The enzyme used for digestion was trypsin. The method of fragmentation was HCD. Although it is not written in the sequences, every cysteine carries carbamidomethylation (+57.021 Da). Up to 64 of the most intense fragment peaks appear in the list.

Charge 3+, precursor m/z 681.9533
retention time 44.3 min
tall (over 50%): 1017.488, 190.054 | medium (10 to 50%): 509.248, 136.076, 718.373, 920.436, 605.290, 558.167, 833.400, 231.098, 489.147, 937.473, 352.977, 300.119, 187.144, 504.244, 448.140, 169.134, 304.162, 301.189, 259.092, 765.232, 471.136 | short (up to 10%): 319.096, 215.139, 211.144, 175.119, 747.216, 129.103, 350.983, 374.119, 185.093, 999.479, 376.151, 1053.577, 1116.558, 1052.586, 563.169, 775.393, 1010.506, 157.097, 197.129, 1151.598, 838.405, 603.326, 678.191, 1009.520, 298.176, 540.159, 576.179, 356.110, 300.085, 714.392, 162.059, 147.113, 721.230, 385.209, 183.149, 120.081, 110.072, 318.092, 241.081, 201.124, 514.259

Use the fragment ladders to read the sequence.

Precursor at m/z 681.9533 and 3+, hence neutral mass 2042.838 Da.

y ions read from the C-terminal end; the starting point is water plus a proton (19.018):
y1 175.119: +156.101 = R
y2 304.162: +129.043 = E
y4 504.244: +200.082 = maybe A + E; order not shown
y5 605.290: +101.046 = T
y6 718.373: +113.083 = L/I
y7 833.400: +115.027 = D
y8 920.436: +87.036 = S
y9 1017.488: +97.052 = P
y10 1116.558: +99.070 = V
Step from the final y ion to the whole peptide (MH+): 927.29 = an unresolved gap

The b series is read from the N-terminus and starts from a proton (1.007):
b1 190.054: +189.047 = M(+15.99) with the terminal +42.01
b2 319.096: +129.042 = E
b3 448.140: +129.044 = E
b4 563.169: +115.029 = D
b5 678.191: +115.022 = D
b6 765.232: +87.041 = S

Between the cleavages of b 765.232 and y 1116.558, by the precursor mass: 163.06 = Y

What the steps support is (+42.01)-M(+15.99)EEDDSYVPSDLT[200.082]ER; they leave the rest open. I and L are not distinguished.

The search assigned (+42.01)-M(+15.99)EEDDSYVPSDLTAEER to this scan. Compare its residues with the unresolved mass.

The gap of 200.082 is AE, calculated 200.080.
Peptide mass: 2042.826 Da (calculated).

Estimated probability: 99%
Peaks accounted for: 175.119: y1, 304.162: y2, 504.244: y4, 605.290: y5, 718.373: y6, 833.400: y7, 920.436: y8, 1017.488: y9, 509.248: y9^2, 1116.558: y10, 190.054: b1, 319.096: b2, 448.140: b3, 563.169: b4, 678.191: b5, 765.232: b6, 999.479: y9-H2O, 747.216: b6-H2O, 162.059: a1, 157.097: int PS-CO, 169.134: int VP-CO, 185.093: int PS, 187.144: int LT-CO, 197.129: int VP, 215.139: int LT, 231.098: int EE-CO, 241.081: int EE-H2O, 259.092: int EE, 300.085: int DDS-H2O, 300.119: int PSD, 318.092: int DDS, 356.110: int EED-H2O, 374.119: int EED, 489.147: int EEDD, 136.076: immonium Y